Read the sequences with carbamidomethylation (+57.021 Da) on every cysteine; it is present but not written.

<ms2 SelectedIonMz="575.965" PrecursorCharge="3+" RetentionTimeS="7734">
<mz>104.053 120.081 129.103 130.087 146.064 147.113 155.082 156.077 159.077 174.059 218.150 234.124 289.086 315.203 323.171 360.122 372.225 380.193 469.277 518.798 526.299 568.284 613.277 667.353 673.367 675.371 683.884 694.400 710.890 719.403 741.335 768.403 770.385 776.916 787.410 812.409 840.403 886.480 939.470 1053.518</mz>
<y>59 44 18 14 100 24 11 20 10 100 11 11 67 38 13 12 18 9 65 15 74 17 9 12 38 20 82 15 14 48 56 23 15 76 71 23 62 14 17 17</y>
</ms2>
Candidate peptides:
  [Acetyl]-MDAPRQVVNFGPGPAK, high
Modifications: acetylation on the N-terminus
Chemical formula: C76H120N22O22S
Monoisotopic mass: 1724.8668 Da
Share of listed intensity explained: 93%
Protein's organism: Homo sapiens
Measured neutral mass: 1724.873 Da
Residues the ladder does not order: P4-R5
Explained peaks: {"b1": 174.059, "a1": 146.064, "y13²⁺": 683.884, "y15²⁺": 776.916, "y6": 526.299, "y8": 787.410, "b2": 289.086, "y5": 469.277, "b7": 840.403, "imm. M": 104.053, "b6": 741.335, "y14²⁺": 719.403, "imm. F": 120.081, "y7": 673.367, "y3": 315.203, "y1": 147.113, "y15-NH3²⁺": 768.403, "a7": 812.409, "y13-NH3²⁺": 675.371, "y1-H2O": 129.103, "y4": 372.225, "b9": 1053.518, "b8": 939.470, "y8-NH3": 770.385, "internal PRQVVN": 694.400, "y9": 886.480, "y1-NH3": 130.087, "y14-NH3²⁺": 710.890, "internal PGPA": 323.171, "b3": 360.122, "y2": 218.150, "internal GP": 155.082, "b5": 613.277}

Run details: Sample source (organism): Homo sapiens. Recorded for this sample: method: Q Exactive, LC-MS/MS. Proteolysis: trypsin. Acquired with HCD fragmentation.